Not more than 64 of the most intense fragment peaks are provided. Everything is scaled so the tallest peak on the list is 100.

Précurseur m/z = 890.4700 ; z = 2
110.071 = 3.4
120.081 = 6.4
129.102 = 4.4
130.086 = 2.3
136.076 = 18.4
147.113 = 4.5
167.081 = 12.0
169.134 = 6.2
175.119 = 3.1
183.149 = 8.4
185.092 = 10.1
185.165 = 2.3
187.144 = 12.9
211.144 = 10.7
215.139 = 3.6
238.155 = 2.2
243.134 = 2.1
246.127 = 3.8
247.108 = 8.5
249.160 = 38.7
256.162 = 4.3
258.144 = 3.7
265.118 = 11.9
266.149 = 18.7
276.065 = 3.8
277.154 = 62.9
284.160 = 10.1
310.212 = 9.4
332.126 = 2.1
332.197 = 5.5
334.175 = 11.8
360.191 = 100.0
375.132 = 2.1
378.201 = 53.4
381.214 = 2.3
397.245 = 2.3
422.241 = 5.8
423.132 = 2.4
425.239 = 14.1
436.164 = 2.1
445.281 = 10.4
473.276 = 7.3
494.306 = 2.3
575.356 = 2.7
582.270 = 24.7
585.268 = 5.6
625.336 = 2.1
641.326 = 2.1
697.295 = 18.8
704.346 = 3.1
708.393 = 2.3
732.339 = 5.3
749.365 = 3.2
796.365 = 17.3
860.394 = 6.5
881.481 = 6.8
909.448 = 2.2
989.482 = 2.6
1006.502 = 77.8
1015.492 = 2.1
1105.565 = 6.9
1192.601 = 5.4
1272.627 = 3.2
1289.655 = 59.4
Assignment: IYTIPSVPIVDC(+57.02)FQK
Estimated probability: 99%
Not ruled out: none
Elemental formula: C83H130N18O23S
Calculated mass: 1778.9277 Da
Precursor mass error: -1.3 ppm
Explained intensity: 88%
Cleavages seen: 12 of 14
Measured neutral mass: 1778.925 Da
Residues whose order the peaks leave open: I1-Y2, F13-Q14
Annotated peaks: immonium F at 120.081, y1-H2O at 129.102, y1-NH3 at 130.086, immonium Y at 136.076, y1 at 147.113, internal-PS-H2O at 167.081, internal-IP-CO at 183.149, internal-PS at 185.092, internal-TI-CO at 187.144, internal-IP at 211.144, internal-TI at 215.139, internal-YT-H2O at 247.108, a2 at 249.160, y2-NH3 at 258.144, internal-YT at 265.118, internal-PSV-H2O at 266.149, internal-DC(+57.02) at 276.065, b2 at 277.154, internal-PSV at 284.160, internal-VPI at 310.212, b3-H2O at 360.191, internal-VDC(+57.02) at 375.132, b3 at 378.201, internal-PSVP at 381.214, internal-IPSV at 397.245, y3 at 422.241, internal-DC(+57.02)F at 423.132, internal-PIVD at 425.239, internal-C(+57.02)FQ at 436.164, b4-H2O at 473.276, y4 at 582.270, internal-PIVDC(+57.02) at 585.268, y5 at 697.295, internal-PIVDC(+57.02)F at 732.339, y6 at 796.365, y7 at 909.448, y8-NH3 at 989.482, y8 at 1006.502, y9 at 1105.565, y10 at 1192.601, y11-NH3 at 1272.627, y11 at 1289.655

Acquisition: Species in the dataset: Spodoptera frugiperda and Trichoplusia ni. Sample details: strain: Sf21; material: cells; extract: tryptic peptides, high pH reversed-phase prefractionated; method: MaxQuant Andromeda peak list, HCD FTMS. Digested with trypsin. Fragments with a clear isotope pattern were recalculated as singly charged ions.